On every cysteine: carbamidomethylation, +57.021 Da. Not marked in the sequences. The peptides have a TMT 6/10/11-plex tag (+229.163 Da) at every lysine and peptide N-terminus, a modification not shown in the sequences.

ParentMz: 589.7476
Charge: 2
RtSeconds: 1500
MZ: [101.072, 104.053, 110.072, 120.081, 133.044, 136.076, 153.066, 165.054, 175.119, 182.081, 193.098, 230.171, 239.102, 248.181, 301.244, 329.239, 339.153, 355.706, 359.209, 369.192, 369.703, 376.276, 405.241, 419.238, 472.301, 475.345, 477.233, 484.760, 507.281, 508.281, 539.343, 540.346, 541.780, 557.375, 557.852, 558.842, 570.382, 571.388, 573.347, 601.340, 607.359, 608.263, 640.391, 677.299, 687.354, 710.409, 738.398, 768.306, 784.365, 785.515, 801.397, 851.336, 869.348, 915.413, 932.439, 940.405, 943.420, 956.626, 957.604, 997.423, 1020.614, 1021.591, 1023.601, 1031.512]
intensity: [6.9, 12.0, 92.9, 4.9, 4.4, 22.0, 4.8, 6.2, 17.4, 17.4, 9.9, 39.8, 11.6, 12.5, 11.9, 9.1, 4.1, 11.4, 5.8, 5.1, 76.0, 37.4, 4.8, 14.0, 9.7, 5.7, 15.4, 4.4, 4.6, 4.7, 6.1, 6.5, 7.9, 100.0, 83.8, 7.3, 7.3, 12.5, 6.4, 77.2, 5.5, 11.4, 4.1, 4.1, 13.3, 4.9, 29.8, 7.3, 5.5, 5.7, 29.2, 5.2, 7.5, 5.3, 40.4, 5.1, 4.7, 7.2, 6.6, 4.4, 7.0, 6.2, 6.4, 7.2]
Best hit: SCMCTAGY
Estimated probability: 0.70
Alternative assignments: something else - 0.30
Precursor neutral mass: 1177.481 Da
Annotation: 104.053: immonium M; 133.044: immonium C(cam); 136.076: immonium Y; 182.081: y1; 230.171: cleaved tag; 239.102: y2; 477.233: b2; 608.263: b3; 768.306: b4; 851.336: b5-H2O; 869.348: b5; 940.405: b6; 997.423: b7

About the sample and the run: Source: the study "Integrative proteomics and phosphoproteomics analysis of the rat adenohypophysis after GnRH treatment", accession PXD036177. organism=Rattus norvegicus. The sample: material: adenohypophysis; multiplexed conditions: negative control and GnRH (gonadorelin) treated. Protease: trypsin. Spectra from Q Exactive HF, fragmentation method HCD.